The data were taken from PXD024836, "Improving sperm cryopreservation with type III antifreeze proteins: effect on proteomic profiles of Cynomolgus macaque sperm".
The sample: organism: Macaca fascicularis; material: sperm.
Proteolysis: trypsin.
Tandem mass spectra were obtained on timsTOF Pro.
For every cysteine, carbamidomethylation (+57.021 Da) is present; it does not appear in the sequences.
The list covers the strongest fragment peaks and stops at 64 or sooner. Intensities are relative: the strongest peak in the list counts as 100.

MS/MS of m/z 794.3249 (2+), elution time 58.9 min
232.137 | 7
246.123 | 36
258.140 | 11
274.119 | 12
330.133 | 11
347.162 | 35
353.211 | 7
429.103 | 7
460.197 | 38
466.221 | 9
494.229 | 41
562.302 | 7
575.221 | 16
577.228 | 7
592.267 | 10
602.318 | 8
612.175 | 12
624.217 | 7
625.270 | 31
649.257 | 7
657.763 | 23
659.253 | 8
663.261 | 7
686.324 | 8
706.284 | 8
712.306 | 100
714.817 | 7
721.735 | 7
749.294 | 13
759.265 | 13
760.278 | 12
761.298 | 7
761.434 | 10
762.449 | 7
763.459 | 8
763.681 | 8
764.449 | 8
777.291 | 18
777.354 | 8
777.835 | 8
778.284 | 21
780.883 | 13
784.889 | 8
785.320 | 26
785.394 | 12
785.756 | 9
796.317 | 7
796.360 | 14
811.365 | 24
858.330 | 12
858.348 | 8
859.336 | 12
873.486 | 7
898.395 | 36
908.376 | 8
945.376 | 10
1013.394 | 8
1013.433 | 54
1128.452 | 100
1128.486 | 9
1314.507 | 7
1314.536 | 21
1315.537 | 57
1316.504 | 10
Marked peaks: 246.123 -> a2 | 274.119 -> b2 | 330.133 -> y3-17 | 347.162 -> y3 | 460.197 -> b3 | 494.229 -> y4 | 575.221 -> b4 | 625.270 -> y5 | 649.257 -> y11-17^2+ | 657.763 -> y11^2+ | 712.306 -> y6 | 759.265 -> b6-18 | 777.291 -> b6 | 785.320 -> p-18^2+ | 811.365 -> y7 | 858.348 -> b7-18 | 898.395 -> y8 | 945.376 -> b8-18 | 1013.433 -> y9 | 1128.452 -> y10 | 1314.536 -> y11
Best match: CLWDDSVSMFGDR
Assignment confidence: 99%
Modified residues: only the fixed ones
Calculated mass: 1586.6494 Da
Precursor mass error: -8.9 ppm
Share of listed intensity explained: 60%
Bonds covered: 9 of 12
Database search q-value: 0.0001
Peptide ends: one end was not made by the enzyme
Order not shown by the fragments: C1-L2, G11-R13